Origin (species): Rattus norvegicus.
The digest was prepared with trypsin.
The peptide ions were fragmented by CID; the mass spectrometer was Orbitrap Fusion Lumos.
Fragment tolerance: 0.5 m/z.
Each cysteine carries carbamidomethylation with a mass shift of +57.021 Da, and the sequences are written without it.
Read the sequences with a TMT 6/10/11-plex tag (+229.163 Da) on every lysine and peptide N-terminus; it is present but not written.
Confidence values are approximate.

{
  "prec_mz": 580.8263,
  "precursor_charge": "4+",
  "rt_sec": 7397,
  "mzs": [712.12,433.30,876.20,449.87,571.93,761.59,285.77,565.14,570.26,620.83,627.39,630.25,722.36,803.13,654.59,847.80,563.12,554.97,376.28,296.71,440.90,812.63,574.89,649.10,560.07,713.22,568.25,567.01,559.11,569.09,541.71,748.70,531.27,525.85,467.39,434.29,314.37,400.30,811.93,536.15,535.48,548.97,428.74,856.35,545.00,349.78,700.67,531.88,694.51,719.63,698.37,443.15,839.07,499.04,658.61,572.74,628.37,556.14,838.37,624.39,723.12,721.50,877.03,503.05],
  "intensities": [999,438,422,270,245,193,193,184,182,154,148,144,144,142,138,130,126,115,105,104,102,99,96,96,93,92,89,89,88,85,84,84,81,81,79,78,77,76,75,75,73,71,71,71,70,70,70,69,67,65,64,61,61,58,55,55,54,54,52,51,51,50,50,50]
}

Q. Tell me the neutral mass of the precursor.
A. 2319.276 Da, the result of (m/z minus 1.00728) times 4.

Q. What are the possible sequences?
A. GRVVYEAGVFDVTAGHGK
Posterior probability: 0.99

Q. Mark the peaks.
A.
376.28 y1
433.30 y2
570.26 y3
285.77 y3^2
627.39 y4
698.37 y5
449.87 y7^2
694.51 y12^2
531.27 b8^2
654.59 b10^2
712.12 b11^2
761.59 b12^2
811.93 b13^2
847.80 b14^2
876.20 b15^2
803.13 b13-H2O^2
571.93 b9-H2O^2 or y9-H2O^2
630.25 y10^2 or b16^3
434.29 y2 iso1
628.37 y4 iso1